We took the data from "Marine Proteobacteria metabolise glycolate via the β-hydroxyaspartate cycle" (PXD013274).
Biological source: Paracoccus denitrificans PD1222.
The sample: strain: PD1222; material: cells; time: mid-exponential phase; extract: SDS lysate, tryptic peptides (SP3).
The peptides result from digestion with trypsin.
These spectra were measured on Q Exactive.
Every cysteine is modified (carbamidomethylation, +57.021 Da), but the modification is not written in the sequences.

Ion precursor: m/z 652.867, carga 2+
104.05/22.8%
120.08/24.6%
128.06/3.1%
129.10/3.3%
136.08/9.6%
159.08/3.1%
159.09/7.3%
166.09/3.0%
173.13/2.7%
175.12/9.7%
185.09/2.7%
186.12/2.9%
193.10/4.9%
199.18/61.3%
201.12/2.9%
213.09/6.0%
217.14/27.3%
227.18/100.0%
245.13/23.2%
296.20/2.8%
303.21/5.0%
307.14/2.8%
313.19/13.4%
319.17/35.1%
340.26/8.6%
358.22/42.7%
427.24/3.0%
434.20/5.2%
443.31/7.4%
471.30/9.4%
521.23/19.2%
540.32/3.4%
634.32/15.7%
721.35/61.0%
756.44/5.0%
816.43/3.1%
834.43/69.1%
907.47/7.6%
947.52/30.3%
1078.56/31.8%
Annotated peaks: 175.12 y1 +R, 319.17 y3 +GS, 434.20 y4 +D, 521.23 y5 +S, 634.32 y6 +L, 721.35 y7 +S, 834.43 y8 +L, 947.52 y9 +I, 1078.56 y10 +M, 227.18 b2 +LL, 358.22 b3 +M, 471.30 b4 +I, 816.43 y8-H2O, 199.18 a2, 443.31 a4, 173.13 internal-LS-CO, 201.12 internal-LS, 217.14 internal-LM-CO, 245.13 internal-LM, 104.05 immonium M
Best hit: LLMILSLSDGSR
ID confidence: confident, 99%
Theoretical neutral mass: 1303.7170 Da | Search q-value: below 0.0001 | Protein: DUF4910 domain-containing protein (Pden_0089, A1AY62) | Position in protein: 397-408 | Neutral mass: 1303.719 Da | Order taken from the database: G10-S11